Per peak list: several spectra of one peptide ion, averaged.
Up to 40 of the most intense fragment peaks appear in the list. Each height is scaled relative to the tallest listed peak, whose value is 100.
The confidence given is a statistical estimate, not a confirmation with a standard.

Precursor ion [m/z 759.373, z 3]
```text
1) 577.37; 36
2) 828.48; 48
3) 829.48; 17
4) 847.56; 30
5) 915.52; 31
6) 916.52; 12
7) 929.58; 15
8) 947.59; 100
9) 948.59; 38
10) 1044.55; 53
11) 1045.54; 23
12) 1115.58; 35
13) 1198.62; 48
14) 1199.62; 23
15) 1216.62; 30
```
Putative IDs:
1) DALREGGESEATLTGLVDEWK (probable)
Calculated monoisotopic mass: 2275.0968 Da
Residues the ladder does not order: D1-E8, T14-V17, D18-K21
Interpreted peaks: 577.37 y4 | 828.48 b8 | 915.52 b9 | 916.52 b9+i | 929.58 y8-H2O | 947.59 y8 | 948.59 y8+i | 1044.55 b10 | 1115.58 b11 | 1198.62 b12-H2O | 1199.62 b12-H2O+i | 1216.62 b12

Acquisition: Sample organism: Zea mays. Which fragmentation method? HCD. Fragment tolerance: 0.5 m/z.